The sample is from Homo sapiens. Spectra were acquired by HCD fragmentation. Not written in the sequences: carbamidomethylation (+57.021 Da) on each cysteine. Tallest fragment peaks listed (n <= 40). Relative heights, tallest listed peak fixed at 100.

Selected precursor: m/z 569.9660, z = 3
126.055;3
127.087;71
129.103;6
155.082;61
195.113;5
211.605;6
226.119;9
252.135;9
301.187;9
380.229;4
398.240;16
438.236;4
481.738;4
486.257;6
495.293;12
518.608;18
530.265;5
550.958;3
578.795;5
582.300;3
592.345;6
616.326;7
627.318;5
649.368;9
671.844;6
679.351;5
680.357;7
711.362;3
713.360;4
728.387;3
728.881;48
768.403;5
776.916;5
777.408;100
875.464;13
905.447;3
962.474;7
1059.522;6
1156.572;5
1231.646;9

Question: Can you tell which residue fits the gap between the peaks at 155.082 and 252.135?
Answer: Gap 97.053: proline (P), residue mass 97.053.

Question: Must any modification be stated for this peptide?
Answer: Yes, the peptide is modified: deamidation on Q11.

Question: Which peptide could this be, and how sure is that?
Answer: GPPPQGGNKPQ[+0.9840]GPPPPGK
Assignment confidence: 99%

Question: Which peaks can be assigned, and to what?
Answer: a2 = 127.087, y1-18 = 129.103, b2 = 155.082, int(PP) = 195.113, int(PQ) = 226.119, b3 = 252.135, y3 = 301.187, y4-18 = 380.229, y4 = 398.240, y9^2+ = 438.236, y15^3+ = 486.257, y5 = 495.293, y16^3+ = 518.608, b11^2+ = 530.265, y17^3+ = 550.958, int(PQGGNK) = 582.300, y6 = 592.345, y13^2+ = 616.326, y7 = 649.368, y14-17^2+ = 671.844, y14^2+ = 680.357, y15^2+ = 728.881, y16^2+ = 777.408, y9 = 875.464, b11 = 1059.522, y13 = 1231.646